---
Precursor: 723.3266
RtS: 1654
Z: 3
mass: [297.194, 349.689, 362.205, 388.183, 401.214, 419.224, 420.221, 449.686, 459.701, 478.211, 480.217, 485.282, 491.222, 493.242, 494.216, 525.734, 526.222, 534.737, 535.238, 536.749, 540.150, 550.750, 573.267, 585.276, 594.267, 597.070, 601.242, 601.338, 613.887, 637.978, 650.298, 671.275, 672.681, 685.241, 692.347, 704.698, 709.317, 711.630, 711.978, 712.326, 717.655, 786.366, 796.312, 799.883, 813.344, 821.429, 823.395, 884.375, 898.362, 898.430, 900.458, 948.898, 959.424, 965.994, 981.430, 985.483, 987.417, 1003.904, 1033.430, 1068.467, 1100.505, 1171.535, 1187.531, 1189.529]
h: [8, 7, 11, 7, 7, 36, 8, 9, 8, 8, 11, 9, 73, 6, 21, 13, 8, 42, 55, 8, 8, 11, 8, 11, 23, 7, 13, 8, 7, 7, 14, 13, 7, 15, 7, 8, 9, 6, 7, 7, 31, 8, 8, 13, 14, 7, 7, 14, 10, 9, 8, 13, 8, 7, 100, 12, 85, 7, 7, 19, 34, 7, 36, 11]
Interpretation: SDPYHATSGALSPAKDC[+47.9847]GSQK
How sure: strong
PTMs: trioxidation on C17
Monoisotopic mass: 2166.9488 Da
Share of listed intensity explained: 71%
Bonds covered: 10 of 20
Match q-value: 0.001
Source protein: Gap junction alpha-1 protein (GJA1, P17302)
Location: 244-264
Residues the ladder does not order: S1-A6, T7-A10, S19-K21
Identified fragments: 297.19 -> int(PAK), 362.21 -> y3, 401.21 -> y4-H2O, 419.22 -> y4, 449.69 -> b9-H2O 2+, 491.22 -> y9 2+, 494.22 -> b10 2+, 525.73 -> y10-H2O 2+, 526.22 -> y10-NH3 2+, 534.74 -> y10 2+, 535.24 -> y10 2+ 13C, 550.75 -> b11 2+, 585.28 -> b12-H2O 2+, 594.27 -> b12 2+, 671.28 -> b6, 685.24 -> y6, 717.66 -> prec-NH3 3+, 796.31 -> y7-NH3, 799.88 -> b16 2+, 813.34 -> y7, 884.38 -> y8, 898.36 -> b9-H2O, 959.42 -> a10, 981.43 -> y9, 987.42 -> b10, 1068.47 -> y10, 1100.51 -> b11, 1187.53 -> b12

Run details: Sample source (organism): Homo sapiens. The sample: material: cerebral cortex; clinical group: chronic traumatic encephalopathy; extract: sarkosyl-insoluble fraction. Peptides were produced with trypsin as the protease. Source instrument: timsTOF Pro.